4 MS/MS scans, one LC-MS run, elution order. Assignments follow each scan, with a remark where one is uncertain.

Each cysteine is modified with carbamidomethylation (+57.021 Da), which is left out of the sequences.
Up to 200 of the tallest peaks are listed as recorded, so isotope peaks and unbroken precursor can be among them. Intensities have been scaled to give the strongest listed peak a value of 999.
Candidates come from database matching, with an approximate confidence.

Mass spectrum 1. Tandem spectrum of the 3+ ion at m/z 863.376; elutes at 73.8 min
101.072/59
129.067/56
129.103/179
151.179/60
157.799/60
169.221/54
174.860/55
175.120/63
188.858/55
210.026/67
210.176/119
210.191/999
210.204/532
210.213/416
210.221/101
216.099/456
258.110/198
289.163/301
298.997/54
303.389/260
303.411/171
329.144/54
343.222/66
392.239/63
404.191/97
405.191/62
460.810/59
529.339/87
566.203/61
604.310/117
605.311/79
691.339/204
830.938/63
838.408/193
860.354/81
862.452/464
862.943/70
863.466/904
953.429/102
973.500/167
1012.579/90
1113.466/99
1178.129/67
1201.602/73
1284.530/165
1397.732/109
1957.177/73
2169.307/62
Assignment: TNVN[Deamidated]GKCENGVQGNCDFSSIDNR isolated at M+2
Confidence in the match: toss-up, 45%
Next best: TNVNGKCEN[Deamidated]GVQGNCDFSSIDNR isolated at M+2, toss-up, 40%
Ions assigned, taking the likeliest candidate:
immonium Q	101.072
y_1+	175.120
b_2+	216.099
y_2+	289.163
internal NVN[Deamidated]	329.144
y_3+	404.191
y_5+	604.310
y_5+ 13C	605.311
y_6+	691.339
y_7+	838.408
y_8+	953.429
y_9+	1113.466
y_11+	1284.530

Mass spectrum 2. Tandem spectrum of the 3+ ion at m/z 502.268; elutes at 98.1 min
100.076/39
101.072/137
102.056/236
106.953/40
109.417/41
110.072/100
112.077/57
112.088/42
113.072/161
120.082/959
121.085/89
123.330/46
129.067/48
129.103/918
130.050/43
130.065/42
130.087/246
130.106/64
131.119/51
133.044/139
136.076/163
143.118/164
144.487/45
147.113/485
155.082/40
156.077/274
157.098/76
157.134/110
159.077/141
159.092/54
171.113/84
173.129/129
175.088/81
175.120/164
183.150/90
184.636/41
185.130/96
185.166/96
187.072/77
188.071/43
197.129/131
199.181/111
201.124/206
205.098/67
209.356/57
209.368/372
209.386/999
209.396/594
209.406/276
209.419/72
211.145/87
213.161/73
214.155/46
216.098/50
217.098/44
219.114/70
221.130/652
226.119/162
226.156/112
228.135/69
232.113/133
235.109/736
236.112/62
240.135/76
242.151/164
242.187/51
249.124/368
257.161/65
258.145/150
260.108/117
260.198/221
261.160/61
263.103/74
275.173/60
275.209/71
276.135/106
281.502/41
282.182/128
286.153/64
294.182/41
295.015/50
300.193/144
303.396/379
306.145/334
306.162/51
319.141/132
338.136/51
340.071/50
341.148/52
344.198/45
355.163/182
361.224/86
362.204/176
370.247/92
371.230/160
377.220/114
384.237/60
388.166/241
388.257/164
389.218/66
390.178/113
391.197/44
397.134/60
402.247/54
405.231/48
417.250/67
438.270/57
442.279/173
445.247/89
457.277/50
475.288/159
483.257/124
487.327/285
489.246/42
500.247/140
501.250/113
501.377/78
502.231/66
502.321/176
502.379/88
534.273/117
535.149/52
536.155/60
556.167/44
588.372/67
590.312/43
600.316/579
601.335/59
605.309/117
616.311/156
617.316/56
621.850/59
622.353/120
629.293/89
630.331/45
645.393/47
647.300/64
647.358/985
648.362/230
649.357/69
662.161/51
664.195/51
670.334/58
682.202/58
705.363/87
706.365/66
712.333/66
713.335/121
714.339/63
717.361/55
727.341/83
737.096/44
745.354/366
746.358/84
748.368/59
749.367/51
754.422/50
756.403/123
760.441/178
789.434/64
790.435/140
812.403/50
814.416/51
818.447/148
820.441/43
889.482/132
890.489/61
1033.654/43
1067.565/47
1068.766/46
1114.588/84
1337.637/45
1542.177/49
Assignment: DFKPQEICVQLK
Confidence in the match: near certain, 99%
Bond coverage: 9 of 11; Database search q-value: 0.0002
Ions assigned:
immonium Q	101.072
immonium E	102.056
immonium F	120.082
immonium F 13C	121.085
y_1-H2O+	129.103
y_1-NH3+	130.087
immonium C(cam)	133.044
y_1+	147.113
a_2+	235.109
a_2+ 13C	236.112
y_2-H2O+	242.187
y_2+	260.198
b_2+	263.103
internal PQE	355.163
y_3-H2O+	370.247
y_3-NH3+	371.230
internal CVQ	388.166
y_3+	388.257
b_3+	391.197
y_7++	445.247
internal KPQE	483.257
y_4+	487.327
internal ICVQ	501.250
b_5+	616.311
b_5+ 13C	617.316
y_10++	621.850
y_5-NH3+	630.331
y_5+	647.358
y_5+ 13C	648.362
a_6+	717.361
b_6-H2O+	727.341
b_6+	745.354
b_6+ 13C	746.358
y_6+	760.441
y_7+	889.482
y_7+ 13C	890.489
y_9+	1114.588

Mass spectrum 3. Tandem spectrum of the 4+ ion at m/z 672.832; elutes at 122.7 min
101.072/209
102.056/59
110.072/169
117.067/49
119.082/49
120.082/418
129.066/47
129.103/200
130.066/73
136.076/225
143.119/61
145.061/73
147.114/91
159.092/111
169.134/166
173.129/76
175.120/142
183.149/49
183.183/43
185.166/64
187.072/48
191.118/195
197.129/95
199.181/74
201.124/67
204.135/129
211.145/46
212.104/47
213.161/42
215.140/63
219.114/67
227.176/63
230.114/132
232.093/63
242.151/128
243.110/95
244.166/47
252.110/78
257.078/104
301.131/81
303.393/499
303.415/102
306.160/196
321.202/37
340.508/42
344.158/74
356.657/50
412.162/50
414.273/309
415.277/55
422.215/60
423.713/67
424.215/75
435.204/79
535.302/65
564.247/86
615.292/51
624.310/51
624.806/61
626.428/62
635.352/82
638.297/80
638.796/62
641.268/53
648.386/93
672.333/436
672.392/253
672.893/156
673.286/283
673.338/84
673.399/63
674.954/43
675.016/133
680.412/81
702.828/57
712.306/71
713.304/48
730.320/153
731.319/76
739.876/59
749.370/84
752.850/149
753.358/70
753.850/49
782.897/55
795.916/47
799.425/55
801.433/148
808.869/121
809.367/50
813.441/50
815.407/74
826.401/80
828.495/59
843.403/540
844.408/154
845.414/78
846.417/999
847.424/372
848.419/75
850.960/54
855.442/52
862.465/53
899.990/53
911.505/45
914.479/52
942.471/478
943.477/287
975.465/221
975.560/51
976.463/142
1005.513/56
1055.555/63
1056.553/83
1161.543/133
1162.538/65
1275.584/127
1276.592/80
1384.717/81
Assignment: SGSFVHDIVLQTQNWEPGKEEMR isolated at M+1
Confidence in the match: near certain, 99%
Bond coverage: 17 of 22; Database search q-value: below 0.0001
Ions assigned:
immonium Q	101.072
immonium E	102.056
immonium H	110.072
a_2+	117.067
immonium F	120.082
b_2+	145.061
immonium W	159.092
y_1+	175.120
internal IV-CO	185.166
internal QT-H2O	212.104
internal IV	213.161
internal QT	230.114
b_3+	232.093
internal LQ	242.151
internal QN	243.110
internal NW	301.131
y_2+	306.160
internal TQN	344.158
b_7-H2O++	356.657
y_7++	423.713
y_7++ 13C	424.215
y_3+	435.204
y_4+	564.247
b_6+	615.292
y_10++	638.297
y_10++ 13C	638.796
b_7-H2O+	712.306
b_7-H2O+ 13C	713.304
b_7+	730.320
b_7+ 13C	731.319
y_6+	749.370
y_12++	752.850
y_12++ 13C	753.358
a_8+	815.407
b_8+	843.403
b_8+ 13C	844.408
b_8+ 13C2	845.414
y_7+	846.417
y_7+ 13C	847.424
a_9+	914.479
b_9+	942.471
b_9+ 13C	943.477
y_8+	975.465
y_8+ 13C	976.463
b_10+	1055.555
b_10+ 13C	1056.553
y_9+	1161.543
y_9+ 13C	1162.538
y_10+	1275.584
y_10+ 13C	1276.592

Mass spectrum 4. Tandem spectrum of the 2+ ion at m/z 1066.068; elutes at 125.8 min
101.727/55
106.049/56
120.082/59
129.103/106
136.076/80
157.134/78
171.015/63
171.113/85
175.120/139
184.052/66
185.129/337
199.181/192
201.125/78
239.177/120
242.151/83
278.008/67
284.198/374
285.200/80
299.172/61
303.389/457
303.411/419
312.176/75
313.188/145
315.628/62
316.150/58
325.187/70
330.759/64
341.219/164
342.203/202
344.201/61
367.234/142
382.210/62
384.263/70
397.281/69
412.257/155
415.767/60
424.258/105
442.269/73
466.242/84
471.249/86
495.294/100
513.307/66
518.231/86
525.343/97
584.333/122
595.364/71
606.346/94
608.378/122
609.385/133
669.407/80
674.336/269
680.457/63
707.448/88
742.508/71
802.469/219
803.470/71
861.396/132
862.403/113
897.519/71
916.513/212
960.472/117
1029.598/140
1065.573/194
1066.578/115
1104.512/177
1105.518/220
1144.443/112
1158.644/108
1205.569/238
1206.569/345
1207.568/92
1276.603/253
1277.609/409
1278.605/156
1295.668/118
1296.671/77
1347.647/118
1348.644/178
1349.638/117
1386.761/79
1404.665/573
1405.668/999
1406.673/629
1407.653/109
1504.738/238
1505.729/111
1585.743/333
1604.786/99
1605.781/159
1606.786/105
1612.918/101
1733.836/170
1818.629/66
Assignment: LAVLGATVGAATGSVYTMYQR isolated at M+2
Confidence in the match: near certain, 99%
Bond coverage: 13 of 20; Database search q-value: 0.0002
Ions assigned:
immonium Y	136.076
a_2+	157.134
y_1+	175.120
b_2+	185.129
internal LGA	242.151
b_3+	284.198
b_3+ 13C	285.200
internal VGAA	299.172
internal AVLG	341.219
b_4+	397.281
y_3+	466.242
b_6+	525.343
b_7-H2O+	608.378
b_7-H2O+ 13C	609.385
b_8-H2O+	707.448
y_6+	861.396
y_6+ 13C	862.403
y_7+	960.472
y_9+	1104.512
y_9+ 13C	1105.518
y_10+	1205.569
y_10+ 13C	1206.569
y_10+ 13C2	1207.568
y_11+	1276.603
y_11+ 13C	1277.609
y_11+ 13C2	1278.605
y_12+	1347.647
y_12+ 13C	1348.644
y_12+ 13C2	1349.638
y_13+	1404.665
y_13+ 13C	1405.668
y_13+ 13C2	1406.673
y_15+	1604.786
y_15+ 13C	1605.781
y_15+ 13C2	1606.786

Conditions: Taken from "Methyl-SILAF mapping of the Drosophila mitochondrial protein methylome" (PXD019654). Taxonomy: Drosophila melanogaster. Protease: trypsin. Dissociation method: HCD.